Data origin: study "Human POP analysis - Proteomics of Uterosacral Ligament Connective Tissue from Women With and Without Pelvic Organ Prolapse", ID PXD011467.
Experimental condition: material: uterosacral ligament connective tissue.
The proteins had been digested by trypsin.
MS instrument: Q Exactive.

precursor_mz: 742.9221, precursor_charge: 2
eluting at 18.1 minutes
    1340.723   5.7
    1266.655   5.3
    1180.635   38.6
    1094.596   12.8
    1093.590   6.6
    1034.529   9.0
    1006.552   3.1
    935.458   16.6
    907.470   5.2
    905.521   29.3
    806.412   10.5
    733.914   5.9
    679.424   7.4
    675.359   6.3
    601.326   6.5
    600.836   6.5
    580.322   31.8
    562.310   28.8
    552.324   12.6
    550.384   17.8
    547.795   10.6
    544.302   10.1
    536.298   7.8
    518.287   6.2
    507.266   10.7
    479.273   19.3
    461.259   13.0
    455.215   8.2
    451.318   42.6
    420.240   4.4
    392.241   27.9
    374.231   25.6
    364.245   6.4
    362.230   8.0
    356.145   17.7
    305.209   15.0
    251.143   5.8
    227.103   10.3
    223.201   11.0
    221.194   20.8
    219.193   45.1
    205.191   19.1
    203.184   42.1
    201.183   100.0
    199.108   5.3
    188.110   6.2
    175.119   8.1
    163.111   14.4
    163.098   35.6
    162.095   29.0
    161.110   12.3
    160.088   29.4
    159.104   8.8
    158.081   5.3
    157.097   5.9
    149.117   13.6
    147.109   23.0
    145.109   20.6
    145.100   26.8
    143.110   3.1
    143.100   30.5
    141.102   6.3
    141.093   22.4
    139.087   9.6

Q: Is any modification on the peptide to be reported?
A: Yes, it carries an iTRAQ 8-plex tag on the N-terminus and an iTRAQ 8-plex tag on K8.

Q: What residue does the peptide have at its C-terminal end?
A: K (lysine).

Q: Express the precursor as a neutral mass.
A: 1483.830 Da, the result of (m/z minus 1.00728) times 2.

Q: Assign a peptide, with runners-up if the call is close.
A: [iTRAQ8plex]-SSTPEEVK[iTRAQ8plex]
ID confidence: secure

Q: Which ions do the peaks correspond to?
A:
y1: 451.318
y2: 550.384
y3: 679.424
y5: 905.521
y6: 1006.552
y7: 1093.590
b1: 392.241
b2: 479.273
b3: 580.322
b5: 806.412
b6: 935.458
b7: 1034.529
b2-H2O: 461.259
b3-H2O: 562.310
a1: 364.245
a3: 552.324
p-H2O 2+: 733.914
int PEE: 356.145
cleaved tag: 305.209

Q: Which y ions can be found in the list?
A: y1, y2, y3, y5, y6 and y7.

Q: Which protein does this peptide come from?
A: Cofilin-1 (CFL1, P23528), residues 23 to 30.